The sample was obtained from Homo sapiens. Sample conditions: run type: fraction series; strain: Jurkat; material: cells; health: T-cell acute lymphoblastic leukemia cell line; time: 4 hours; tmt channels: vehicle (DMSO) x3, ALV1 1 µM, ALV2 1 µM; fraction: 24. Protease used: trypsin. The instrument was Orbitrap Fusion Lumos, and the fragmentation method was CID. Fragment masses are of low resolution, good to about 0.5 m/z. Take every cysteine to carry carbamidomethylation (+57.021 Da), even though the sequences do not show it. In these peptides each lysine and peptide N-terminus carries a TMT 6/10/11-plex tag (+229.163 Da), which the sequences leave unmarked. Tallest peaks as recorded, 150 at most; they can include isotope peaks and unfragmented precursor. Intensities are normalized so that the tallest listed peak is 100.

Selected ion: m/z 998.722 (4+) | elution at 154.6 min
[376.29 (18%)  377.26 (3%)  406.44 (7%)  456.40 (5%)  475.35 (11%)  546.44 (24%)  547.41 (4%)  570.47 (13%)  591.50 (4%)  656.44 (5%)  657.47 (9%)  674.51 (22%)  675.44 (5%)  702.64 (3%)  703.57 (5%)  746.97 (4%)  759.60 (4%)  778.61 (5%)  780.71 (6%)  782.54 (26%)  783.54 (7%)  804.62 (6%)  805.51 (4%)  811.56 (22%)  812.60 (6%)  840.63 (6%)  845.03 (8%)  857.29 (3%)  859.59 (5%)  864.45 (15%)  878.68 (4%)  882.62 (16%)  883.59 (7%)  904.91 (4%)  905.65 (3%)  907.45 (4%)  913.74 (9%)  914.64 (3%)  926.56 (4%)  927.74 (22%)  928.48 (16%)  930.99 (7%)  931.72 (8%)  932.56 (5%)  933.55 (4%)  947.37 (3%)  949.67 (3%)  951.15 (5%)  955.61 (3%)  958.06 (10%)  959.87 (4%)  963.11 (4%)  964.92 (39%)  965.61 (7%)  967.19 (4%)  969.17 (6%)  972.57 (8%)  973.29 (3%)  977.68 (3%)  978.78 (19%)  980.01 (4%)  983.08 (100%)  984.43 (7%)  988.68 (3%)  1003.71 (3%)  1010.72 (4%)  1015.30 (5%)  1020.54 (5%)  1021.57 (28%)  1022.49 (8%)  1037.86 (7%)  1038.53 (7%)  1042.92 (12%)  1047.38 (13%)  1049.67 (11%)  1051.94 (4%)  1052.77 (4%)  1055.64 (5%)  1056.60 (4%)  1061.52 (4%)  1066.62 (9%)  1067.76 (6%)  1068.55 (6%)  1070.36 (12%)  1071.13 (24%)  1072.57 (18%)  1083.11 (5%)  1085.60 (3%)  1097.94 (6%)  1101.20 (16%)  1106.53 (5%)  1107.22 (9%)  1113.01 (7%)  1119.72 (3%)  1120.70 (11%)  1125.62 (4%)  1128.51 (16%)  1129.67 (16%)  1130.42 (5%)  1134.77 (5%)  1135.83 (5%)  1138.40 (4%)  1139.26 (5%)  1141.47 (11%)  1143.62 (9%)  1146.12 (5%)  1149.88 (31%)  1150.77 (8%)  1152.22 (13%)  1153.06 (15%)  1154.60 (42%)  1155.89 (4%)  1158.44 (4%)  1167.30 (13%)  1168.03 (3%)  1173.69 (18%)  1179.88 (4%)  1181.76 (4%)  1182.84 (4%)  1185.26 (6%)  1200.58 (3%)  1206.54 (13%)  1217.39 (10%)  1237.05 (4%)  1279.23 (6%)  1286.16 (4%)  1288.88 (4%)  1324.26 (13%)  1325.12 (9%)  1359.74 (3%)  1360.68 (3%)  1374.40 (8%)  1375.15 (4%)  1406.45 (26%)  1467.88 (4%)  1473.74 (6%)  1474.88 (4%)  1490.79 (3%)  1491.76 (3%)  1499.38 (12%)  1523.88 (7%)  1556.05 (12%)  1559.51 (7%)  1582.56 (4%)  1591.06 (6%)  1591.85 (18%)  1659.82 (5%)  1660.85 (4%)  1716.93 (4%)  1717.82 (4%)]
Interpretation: LINPDGSESGCGGWGHMM(ox)GDEGSAYWIAHQAVK
Reliability: 0.55
Not ruled out: LINPDGSESGCGGWGHM(ox)MGDEGSAYWIAHQAVK [0.45]
The fragments leave the site open.
Organism: Homo sapiens
Assignments for the first candidate:
| m/z | ion |
|---|---|
| 376.29 | y1 |
| 475.35 | y2 |
| 546.44 | y3 |
| 674.51 | y4 |
| 811.56 | y5 |
| 882.62 | y6 |
| 1181.76 | y8 |
| 845.03 | y13++ |
| 1070.36 | y17++ |
| 1167.30 | y19++ |
| 1071.13 | y28+++ |
| 456.40 | b2 |
| 570.47 | b3 |
| 782.54 | b5 |
| 926.56 | b7 |
| 1055.64 | b8 |
| 1359.74 | b11 |
| 1473.74 | b13 |
| 1716.93 | b15 |
| 927.74 | b16++ |
| 1066.62 | b18++ |
| 1406.45 | b25++ |
| 1499.38 | b26++ |
| 1556.05 | b27++ |
| 1149.88 | b30+++ |
| 1206.54 | b32+++ |
| 656.44 | y4-H2O |
| 657.47 | y4-NH3 |
| 977.68 | y7-H2O |
| 1129.67 | y18-H2O++ |
| 1038.53 | b8-NH3 |
| 1125.62 | b9-NH3 |
| 1143.62 | b20-H2O++ or b30-H2O+++ |
| 1217.39 | b21++ or y32+++ |
| 377.26 | y1 M+1 |
| 547.41 | y3 M+1 |
| 675.44 | y4 M+1 |
| 783.54 | b5 M+1 |
| 812.60 | y5 M+1 |
| 883.59 | y6 M+1 |
| 1056.60 | b8 M+1 |
| 1182.84 | y8 M+1 |
| 1360.68 | b11 M+1 |
| 1474.88 | b13 M+1 |
| 1717.82 | b15 M+1 |